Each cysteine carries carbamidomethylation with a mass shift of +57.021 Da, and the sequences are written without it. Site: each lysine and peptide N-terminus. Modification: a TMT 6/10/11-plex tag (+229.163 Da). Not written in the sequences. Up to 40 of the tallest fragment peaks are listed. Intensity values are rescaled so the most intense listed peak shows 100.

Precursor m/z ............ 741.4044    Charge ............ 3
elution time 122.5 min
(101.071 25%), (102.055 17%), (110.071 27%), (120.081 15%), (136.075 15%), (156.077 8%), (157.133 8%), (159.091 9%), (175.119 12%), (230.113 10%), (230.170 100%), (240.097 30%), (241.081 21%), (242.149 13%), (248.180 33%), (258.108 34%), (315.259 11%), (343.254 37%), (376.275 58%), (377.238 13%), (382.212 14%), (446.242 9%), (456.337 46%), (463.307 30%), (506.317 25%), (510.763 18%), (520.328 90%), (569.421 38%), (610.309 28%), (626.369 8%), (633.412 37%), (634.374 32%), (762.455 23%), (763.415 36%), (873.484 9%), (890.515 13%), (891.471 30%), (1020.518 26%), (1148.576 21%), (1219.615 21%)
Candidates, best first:
  IYQEQEQALQELGSK: 99%
Modifications: only the fixed ones | Molecular formula: C92[13C]8H162N22[15N]2O32 | Calculated monoisotopic mass: 2221.1996 Da | Precursor mass error: -3.7 ppm | Explained intensity: 70% | Backbone bonds with an ion: 14 of 14 | Source protein: RUN and FYVE domain-containing protein 2 (Rufy2, Q8R4C2) | Protein positions: 500-514 | Protein's organism: Mus musculus | Residues the ladder does not order: none
What each peak is:
m/z 376.28: y1+ +K
m/z 463.31: y2+ +S
m/z 520.33: y3+ +G
m/z 633.41: y4+ +L
m/z 762.46: y5+ +E
m/z 890.52: y6+ +Q
m/z 343.25: b1+ +I
m/z 506.32: b2+ +Y
m/z 634.37: b3+ +Q
m/z 763.42: b4+ +E
m/z 891.47: b5+ +Q
m/z 1020.52: b6+ +E
m/z 1148.58: b7+ +Q
m/z 1219.62: b8+ +A
m/z 315.26: a1+
m/z 230.11: int(QE-CO)
m/z 240.10: int(QE-H2O)
m/z 242.15: int(LQ)
m/z 258.11: int(QE)
m/z 101.07: Q immonium
m/z 102.06: E immonium
m/z 136.08: Y immonium
m/z 230.17: cleaved tag

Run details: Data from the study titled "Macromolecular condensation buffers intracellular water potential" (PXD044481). The origin of the sample is Mus musculus. Conditions of this sample: material: primary lung fibroblasts; tmt channels: control, hypoosmotic, hyperosmotic, low temperature, high temperature (duplicates) mixed in one run. Protease for the digest: trypsin. Mass spectrometer Q Exactive, fragmentation HCD.